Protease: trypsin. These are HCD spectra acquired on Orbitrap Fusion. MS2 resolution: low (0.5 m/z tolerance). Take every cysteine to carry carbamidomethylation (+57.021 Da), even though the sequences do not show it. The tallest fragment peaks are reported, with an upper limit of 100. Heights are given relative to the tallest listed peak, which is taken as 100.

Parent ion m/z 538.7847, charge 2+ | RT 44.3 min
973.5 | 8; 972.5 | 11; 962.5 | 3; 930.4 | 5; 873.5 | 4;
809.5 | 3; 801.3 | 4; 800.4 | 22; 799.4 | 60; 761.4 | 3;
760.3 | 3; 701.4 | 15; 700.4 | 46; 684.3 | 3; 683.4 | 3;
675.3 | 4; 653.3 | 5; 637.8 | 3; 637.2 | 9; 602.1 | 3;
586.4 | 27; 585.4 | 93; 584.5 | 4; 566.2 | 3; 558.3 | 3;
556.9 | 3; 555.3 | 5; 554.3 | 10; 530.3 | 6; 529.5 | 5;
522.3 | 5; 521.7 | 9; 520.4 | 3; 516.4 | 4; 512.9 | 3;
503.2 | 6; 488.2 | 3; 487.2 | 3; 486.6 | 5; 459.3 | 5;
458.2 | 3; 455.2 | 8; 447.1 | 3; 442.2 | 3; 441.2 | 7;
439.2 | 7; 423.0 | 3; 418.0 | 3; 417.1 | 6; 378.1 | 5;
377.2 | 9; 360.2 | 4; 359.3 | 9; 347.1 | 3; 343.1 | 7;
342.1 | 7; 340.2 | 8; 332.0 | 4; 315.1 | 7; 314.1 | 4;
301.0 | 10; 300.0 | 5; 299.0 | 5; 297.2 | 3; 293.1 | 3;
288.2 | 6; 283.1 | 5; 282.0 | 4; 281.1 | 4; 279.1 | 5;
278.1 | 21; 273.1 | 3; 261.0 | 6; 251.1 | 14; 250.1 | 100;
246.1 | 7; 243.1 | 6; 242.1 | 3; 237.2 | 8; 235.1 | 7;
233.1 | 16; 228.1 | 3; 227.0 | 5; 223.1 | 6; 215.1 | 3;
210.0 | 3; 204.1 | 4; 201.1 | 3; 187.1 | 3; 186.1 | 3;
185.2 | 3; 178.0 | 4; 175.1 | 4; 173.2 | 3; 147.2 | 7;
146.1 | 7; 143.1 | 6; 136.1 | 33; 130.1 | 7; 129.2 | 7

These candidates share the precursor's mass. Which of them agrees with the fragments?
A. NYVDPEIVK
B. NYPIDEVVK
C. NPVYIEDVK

Which one? A, NYVDPEIVK. For the b and y ions, the match counts are 12 for A, 8 for B and 4 for C.

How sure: 0.99
Explained peaks:
ion	m/z
immonium Y	136.1
y2	246.1
a2	250.1
b2-NH3	261.0
b2	278.1
y3	359.3
b3	377.2
y5	585.4
y5 M+1	586.4
y6	700.4
y6 M+1	701.4
y7	799.4
y7 M+1	800.4
b8	930.4
y8	962.5